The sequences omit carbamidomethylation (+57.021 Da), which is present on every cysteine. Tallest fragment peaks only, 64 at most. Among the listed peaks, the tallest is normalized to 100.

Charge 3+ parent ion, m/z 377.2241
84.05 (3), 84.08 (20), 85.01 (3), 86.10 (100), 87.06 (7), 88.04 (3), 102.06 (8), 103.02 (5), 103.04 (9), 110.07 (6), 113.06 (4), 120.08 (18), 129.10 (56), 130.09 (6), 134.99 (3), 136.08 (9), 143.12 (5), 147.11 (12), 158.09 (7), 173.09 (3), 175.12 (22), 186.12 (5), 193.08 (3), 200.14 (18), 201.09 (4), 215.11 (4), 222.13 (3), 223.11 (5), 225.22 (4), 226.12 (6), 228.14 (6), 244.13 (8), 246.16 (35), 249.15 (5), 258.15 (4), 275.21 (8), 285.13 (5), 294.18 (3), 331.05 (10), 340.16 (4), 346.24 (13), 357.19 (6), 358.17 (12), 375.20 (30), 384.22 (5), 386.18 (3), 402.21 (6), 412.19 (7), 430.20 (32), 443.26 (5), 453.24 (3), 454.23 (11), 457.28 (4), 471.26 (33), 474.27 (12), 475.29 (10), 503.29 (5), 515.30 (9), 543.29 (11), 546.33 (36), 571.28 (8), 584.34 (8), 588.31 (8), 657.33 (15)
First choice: DKNLLAEAKK - very strong
Modifications: none | Molecular formula: C49H88N14O16 | Explained intensity: 51% | Bond coverage: 8 of 9 | Source protein: Leucine--tRNA ligase, cytoplasmic (CDC60, P26637) | Organism: Saccharomyces cerevisiae | Order taken from the database: D1-K2
Fragment annotation: 84.05 = immonium E-H2O, 84.08 = immonium K-NH3, 86.10 = immonium L/I, 87.06 = immonium N, 88.04 = a(1), 102.06 = immonium E, 129.10 = y(1)-H2O, 130.09 = y(1)-NH3, 147.11 = y(1), 226.12 = b(2)-H2O, 244.13 = b(2), 275.21 = y(2), 340.16 = b(3)-H2O, 346.24 = y(3), 358.17 = b(3), 443.26 = a(4), 453.24 = b(4)-H2O, 454.23 = b(4)-NH3, 457.28 = y(4)-H2O, 471.26 = b(4), 475.29 = y(4), 546.33 = y(5), 584.34 = b(5)

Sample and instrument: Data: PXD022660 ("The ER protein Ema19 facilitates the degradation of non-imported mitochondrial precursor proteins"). Species listed for the study: Chlamydomonas reinhardtii and Saccharomyces cerevisiae. Conditions of this sample: material: cell lysate; medium: full medium with 2% glucose; extract: GFP-Trap co-immunoprecipitation, on-bead tryptic digest. Protease for the digest: trypsin. Tandem mass spectra were obtained on Q Exactive HF. Multiply charged fragments may be listed at their singly charged m/z, since the data were charge-deconvoluted.